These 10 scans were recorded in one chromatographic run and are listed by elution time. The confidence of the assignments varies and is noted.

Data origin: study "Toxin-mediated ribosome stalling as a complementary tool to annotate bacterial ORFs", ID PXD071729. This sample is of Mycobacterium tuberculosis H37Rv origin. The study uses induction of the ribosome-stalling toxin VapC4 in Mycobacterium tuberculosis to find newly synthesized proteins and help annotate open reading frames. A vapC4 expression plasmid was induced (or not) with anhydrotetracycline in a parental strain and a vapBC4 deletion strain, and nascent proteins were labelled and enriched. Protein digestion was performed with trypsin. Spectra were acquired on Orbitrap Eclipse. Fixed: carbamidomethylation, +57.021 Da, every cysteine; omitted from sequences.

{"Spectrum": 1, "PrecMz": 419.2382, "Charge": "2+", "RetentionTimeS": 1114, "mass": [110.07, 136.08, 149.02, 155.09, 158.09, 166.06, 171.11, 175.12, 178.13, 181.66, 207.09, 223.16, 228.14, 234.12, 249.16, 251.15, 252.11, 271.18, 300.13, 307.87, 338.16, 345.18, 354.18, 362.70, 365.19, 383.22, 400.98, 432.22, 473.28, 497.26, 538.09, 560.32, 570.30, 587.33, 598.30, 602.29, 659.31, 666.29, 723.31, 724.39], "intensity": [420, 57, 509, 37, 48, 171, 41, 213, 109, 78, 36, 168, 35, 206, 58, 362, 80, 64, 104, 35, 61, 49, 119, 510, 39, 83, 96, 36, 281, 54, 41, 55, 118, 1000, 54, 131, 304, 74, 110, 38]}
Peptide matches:
#1 LHNGQIR: medium
Peak assignments: imm. H at 110.07, y(1)-NH3+ at 158.09, y(1)+ at 175.12, a(2)+ at 223.16, b(2)+ at 251.15, int. HN at 252.11, y(2)-NH3+ at 271.18, int. NGQ at 300.13, y(6)-NH3++ at 354.18, y(6)++ at 362.70, b(3)+ at 365.19, y(4)+ at 473.28, y(5)-NH3+ at 570.30, y(5)+ at 587.33, y(6)+ at 724.39

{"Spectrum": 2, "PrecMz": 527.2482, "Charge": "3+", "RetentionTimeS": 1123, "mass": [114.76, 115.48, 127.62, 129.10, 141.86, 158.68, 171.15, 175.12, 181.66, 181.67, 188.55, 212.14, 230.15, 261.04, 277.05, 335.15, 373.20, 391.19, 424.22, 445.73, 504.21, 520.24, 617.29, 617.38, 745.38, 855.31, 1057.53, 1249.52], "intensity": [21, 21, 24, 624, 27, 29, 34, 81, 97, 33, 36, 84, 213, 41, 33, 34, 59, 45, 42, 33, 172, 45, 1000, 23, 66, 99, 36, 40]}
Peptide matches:
#1 VGTRCCTKPESER: fairly high
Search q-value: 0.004
Peak assignments: a(2)+ at 129.10, y(1)+ at 175.12, a(3)+ at 230.15, y(6)++ at 373.20, y(3)+ at 391.19, y(4)+ at 520.24, y(5)+ at 617.29, y(6)+ at 745.38

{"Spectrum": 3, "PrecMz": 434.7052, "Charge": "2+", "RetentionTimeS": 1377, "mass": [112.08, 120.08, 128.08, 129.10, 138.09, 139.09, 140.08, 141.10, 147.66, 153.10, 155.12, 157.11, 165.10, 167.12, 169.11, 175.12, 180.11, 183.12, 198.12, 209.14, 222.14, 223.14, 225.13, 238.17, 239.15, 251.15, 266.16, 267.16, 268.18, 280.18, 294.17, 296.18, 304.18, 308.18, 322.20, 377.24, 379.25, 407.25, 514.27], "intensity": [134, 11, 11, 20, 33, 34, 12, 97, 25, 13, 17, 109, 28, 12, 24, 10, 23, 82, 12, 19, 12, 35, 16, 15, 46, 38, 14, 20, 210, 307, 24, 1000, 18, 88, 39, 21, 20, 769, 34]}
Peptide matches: none found

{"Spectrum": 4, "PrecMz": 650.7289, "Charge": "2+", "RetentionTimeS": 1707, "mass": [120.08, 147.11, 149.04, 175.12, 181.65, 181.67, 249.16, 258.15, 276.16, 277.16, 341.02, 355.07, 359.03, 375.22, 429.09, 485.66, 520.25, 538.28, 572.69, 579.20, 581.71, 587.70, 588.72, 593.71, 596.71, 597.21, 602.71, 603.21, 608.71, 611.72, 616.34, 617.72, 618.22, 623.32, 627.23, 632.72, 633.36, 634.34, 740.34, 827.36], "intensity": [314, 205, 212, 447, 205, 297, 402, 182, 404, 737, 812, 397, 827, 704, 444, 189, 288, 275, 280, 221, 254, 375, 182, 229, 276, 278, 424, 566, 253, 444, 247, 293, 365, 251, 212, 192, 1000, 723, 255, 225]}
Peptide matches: not identified

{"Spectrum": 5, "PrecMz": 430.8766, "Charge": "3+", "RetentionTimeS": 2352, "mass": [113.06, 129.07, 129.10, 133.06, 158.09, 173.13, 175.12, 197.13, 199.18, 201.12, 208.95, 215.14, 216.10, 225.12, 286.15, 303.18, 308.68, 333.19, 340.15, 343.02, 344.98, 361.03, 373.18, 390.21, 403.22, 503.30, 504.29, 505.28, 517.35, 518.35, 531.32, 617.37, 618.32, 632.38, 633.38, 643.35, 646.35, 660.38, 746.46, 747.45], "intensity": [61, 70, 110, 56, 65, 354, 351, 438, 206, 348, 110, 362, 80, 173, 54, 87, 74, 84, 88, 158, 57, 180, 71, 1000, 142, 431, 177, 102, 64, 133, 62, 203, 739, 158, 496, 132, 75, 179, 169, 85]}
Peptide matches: unknown

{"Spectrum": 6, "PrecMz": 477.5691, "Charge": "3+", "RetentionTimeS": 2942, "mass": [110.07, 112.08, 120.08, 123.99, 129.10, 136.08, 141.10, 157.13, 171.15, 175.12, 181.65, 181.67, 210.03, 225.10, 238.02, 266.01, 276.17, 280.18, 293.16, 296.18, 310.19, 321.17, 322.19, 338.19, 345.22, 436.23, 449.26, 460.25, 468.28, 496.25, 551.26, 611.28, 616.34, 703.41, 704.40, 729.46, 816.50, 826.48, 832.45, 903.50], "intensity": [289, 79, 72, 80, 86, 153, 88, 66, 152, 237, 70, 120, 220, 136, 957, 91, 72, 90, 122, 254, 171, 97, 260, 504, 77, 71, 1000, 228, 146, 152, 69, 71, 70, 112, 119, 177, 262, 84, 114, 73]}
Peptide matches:
#1 IKSFSADADGYTR: fairly high
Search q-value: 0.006
Peak assignments: imm. F at 120.08, imm. Y at 136.08, y(1)+ at 175.12, y(2)+ at 276.17, y(4)+ at 496.25, y(5)+ at 611.28, b(6)-H2O+ at 616.34

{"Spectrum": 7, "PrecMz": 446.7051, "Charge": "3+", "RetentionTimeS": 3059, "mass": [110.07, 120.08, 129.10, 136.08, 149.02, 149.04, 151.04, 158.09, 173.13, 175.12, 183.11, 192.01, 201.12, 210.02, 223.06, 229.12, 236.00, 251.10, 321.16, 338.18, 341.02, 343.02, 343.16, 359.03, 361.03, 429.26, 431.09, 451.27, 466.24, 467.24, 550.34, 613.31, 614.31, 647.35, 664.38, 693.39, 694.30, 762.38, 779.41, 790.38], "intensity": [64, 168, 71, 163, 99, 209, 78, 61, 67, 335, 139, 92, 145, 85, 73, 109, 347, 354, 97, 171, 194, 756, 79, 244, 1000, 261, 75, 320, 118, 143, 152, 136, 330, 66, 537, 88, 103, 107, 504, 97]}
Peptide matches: no reliable match
Several fragments fit a peptide of similar m/z: LDNVIYR (2+, m/z 446.75): y(1)+ at 175.12, b(2)+ at 229.12, y(2)+ at 338.18, b(3)+ at 343.16, y(3)+ at 451.27, y(4)+ at 550.34, y(5)+ at 664.38, y(6)+ at 779.41

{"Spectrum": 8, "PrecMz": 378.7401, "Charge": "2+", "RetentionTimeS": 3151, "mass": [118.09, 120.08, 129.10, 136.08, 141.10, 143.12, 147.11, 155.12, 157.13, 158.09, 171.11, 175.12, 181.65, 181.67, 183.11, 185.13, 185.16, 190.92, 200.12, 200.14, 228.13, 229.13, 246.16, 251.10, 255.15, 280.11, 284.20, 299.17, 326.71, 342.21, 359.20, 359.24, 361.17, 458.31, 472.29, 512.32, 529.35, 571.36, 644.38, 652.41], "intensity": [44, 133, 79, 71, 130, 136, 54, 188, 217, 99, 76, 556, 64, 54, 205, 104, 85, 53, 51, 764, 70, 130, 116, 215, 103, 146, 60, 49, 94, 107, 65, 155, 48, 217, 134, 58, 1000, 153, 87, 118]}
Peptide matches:
#1 NIAVLAR: fairly high
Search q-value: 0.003
Peak assignments: int. AV-CO at 143.12, int. IA-CO at 157.13, y(1)-NH3+ at 158.09, int. AV at 171.11, y(1)+ at 175.12, int. IA at 185.13, a(2)+ at 200.14, b(2)+ at 228.13, y(2)-NH3+ at 229.13, y(2)+ at 246.16, int. IAV at 284.20, b(3)+ at 299.17, y(3)-NH3+ at 342.21, y(3)+ at 359.24, y(4)+ at 458.31, y(5)-NH3+ at 512.32, y(5)+ at 529.35

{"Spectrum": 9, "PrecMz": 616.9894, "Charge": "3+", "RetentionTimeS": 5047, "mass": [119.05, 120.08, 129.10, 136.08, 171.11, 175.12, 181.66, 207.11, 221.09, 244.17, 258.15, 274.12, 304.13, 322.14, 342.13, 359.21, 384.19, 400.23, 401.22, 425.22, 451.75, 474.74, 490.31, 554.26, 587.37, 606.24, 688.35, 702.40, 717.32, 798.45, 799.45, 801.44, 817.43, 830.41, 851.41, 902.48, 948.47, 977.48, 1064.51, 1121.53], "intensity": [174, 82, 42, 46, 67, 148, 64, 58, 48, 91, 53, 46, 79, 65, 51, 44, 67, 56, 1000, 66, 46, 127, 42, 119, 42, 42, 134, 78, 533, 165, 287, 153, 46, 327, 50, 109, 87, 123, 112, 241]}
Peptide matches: unknown

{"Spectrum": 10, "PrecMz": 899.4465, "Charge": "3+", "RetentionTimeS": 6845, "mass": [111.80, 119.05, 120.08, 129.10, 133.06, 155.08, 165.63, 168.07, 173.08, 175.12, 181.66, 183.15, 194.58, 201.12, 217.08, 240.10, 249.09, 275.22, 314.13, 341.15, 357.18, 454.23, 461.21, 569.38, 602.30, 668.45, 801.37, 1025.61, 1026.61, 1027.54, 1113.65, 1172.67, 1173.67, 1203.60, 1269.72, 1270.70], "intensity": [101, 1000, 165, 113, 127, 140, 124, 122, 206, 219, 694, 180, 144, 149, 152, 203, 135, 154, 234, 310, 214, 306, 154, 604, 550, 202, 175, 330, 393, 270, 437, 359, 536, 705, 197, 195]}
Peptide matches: no confident match